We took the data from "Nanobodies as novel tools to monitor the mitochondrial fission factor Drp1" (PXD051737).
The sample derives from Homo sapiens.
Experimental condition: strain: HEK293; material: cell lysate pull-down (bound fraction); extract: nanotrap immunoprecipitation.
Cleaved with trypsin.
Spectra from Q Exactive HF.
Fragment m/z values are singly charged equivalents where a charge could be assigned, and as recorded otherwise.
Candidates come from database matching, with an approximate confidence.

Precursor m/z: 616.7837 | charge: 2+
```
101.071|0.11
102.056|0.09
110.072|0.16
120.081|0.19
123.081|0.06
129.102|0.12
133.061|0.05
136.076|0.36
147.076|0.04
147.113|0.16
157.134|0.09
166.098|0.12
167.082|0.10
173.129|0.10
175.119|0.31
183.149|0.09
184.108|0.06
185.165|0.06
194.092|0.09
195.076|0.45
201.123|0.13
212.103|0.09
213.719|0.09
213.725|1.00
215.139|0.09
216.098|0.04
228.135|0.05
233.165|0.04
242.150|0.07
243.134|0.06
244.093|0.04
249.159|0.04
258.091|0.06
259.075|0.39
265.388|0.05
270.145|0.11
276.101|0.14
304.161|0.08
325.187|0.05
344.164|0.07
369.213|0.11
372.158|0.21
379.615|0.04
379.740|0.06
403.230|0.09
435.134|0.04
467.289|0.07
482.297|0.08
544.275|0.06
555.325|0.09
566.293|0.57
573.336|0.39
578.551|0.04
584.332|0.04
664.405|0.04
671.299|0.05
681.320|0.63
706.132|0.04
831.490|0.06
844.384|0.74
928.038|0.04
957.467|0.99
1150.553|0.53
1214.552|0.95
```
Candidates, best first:
- QM(ox)LYDYVER 99%
Mods: oxidation on M2; Monoisotopic mass: 1231.5543 Da; Matched intensity: 43%; From protein: DNA polymerase delta subunit 3 (POLD3, Q15054); Order not fixed by the main ion series: Q1-M2
Peak labels:
```
101.071|0.11 (a1+)
102.056|0.09 (imm(E))
110.072|0.16 (unknown)
120.081|0.19 (unknown)
123.081|0.06 (unknown)
129.102|0.12 (unknown)
133.061|0.05 (unknown)
136.076|0.36 (imm(Y))
147.076|0.04 (unknown)
147.113|0.16 (unknown)
157.134|0.09 (unknown)
166.098|0.12 (unknown)
167.082|0.10 (unknown)
173.129|0.10 (unknown)
175.119|0.31 (y1+)
183.149|0.09 (unknown)
184.108|0.06 (unknown)
185.165|0.06 (unknown)
194.092|0.09 (unknown)
195.076|0.45 (unknown)
201.123|0.13 (unknown)
212.103|0.09 (b2-CH4SO+)
213.719|0.09 (unknown)
213.725|1.00 (unknown)
215.139|0.09 (unknown)
216.098|0.04 (unknown)
228.135|0.05 (unknown)
233.165|0.04 (unknown)
242.150|0.07 (unknown)
243.134|0.06 (unknown)
244.093|0.04 (unknown)
249.159|0.04 (unknown)
258.091|0.06 (b2-H2O+)
259.075|0.39 (b2-NH3+)
265.388|0.05 (unknown)
270.145|0.11 (unknown)
276.101|0.14 (b2+)
304.161|0.08 (y2+)
325.187|0.05 (b3-CH4SO+)
344.164|0.07 (unknown)
369.213|0.11 (unknown)
372.158|0.21 (b3-NH3+)
379.615|0.04 (unknown)
379.740|0.06 (unknown)
403.230|0.09 (y3+)
435.134|0.04 (unknown)
467.289|0.07 (unknown)
482.297|0.08 (unknown)
544.275|0.06 (unknown)
555.325|0.09 (unknown)
566.293|0.57 (y4+)
573.336|0.39 (unknown)
578.551|0.04 (unknown)
584.332|0.04 (unknown)
664.405|0.04 (unknown)
671.299|0.05 (unknown)
681.320|0.63 (y5+)
706.132|0.04 (unknown)
831.490|0.06 (unknown)
844.384|0.74 (y6+)
928.038|0.04 (unknown)
957.467|0.99 (y7+)
1150.553|0.53 (unknown)
1214.552|0.95 (unknown)
```